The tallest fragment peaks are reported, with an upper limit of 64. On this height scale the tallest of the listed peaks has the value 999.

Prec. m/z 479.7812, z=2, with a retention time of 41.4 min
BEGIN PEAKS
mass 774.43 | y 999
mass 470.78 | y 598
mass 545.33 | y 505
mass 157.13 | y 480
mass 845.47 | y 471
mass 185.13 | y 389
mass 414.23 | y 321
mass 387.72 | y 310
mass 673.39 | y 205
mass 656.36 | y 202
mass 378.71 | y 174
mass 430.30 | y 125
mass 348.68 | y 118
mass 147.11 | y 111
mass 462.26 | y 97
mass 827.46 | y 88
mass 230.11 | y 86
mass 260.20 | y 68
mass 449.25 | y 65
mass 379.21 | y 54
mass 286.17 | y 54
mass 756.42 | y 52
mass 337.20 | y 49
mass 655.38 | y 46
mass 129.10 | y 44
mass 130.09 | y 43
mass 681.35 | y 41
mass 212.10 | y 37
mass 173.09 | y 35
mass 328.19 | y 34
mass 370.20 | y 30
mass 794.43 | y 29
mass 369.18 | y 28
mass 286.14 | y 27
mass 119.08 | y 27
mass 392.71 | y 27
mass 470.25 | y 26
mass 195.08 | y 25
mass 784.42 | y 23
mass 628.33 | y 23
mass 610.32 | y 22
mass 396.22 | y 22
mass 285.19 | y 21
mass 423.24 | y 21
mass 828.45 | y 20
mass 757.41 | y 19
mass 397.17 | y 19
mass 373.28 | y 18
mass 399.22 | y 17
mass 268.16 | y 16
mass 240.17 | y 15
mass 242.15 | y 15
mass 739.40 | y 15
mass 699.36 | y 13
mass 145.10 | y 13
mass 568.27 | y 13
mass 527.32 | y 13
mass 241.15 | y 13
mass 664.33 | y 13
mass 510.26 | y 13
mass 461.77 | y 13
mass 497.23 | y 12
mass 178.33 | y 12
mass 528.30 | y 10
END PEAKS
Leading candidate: LATQDGLLK - 99%
Molecular formula: C42H75N11O14 | Monoisotopic mass: 957.5495 Da | Matched intensity: 90% | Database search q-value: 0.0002 | Neutral mass: 957.548 Da
Assigned peaks:
* 147.11 = y_1
* 260.20 = y_2
* 373.28 = y_3
* 430.30 = y_4
* 545.33 = y_5
* 673.39 = y_6
* 337.20 = y_6^2
* 774.43 = y_7
* 387.72 = y_7^2
* 845.47 = y_8
* 423.24 = y_8^2
* 185.13 = b_2
* 286.17 = b_3
* 414.23 = b_4
* 699.36 = b_7
* 129.10 = y_1-H2O
* 130.09 = y_1-NH3
* 527.32 = y_5-H2O
* 528.30 = y_5-NH3
* 655.38 = y_6-H2O
* 656.36 = y_6-NH3
* 328.19 = y_6-H2O^2
* 756.42 = y_7-H2O
* 757.41 = y_7-NH3
* 378.71 = y_7-H2O^2
* 379.21 = y_7-NH3^2
* 827.46 = y_8-H2O
* 828.45 = y_8-NH3
* 268.16 = b_3-H2O
* 396.22 = b_4-H2O
* 568.27 = b_6-H2O
* 681.35 = b_7-H2O
* 794.43 = b_8-H2O
* 157.13 = a_2
* 470.78 = parent-H2O^2
* 145.10 = int AT-CO
* 173.09 = int AT
* 212.10 = int TQ-H2O
* 230.11 = int TQ
* 286.14 = int DGL
* 399.22 = int DGLL

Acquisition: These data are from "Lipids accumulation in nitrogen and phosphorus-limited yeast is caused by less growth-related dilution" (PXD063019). Organisms in this study: Yarrowia lipolytica and Rhodotorula toruloides. Recorded for this sample: strain: IFO0880; material: cells; method: label-free data-dependent acquisition, Orbitrap Fusion Lumos. The peptides come from proteins digested with trypsin. Fragmentation was carried out by HCD.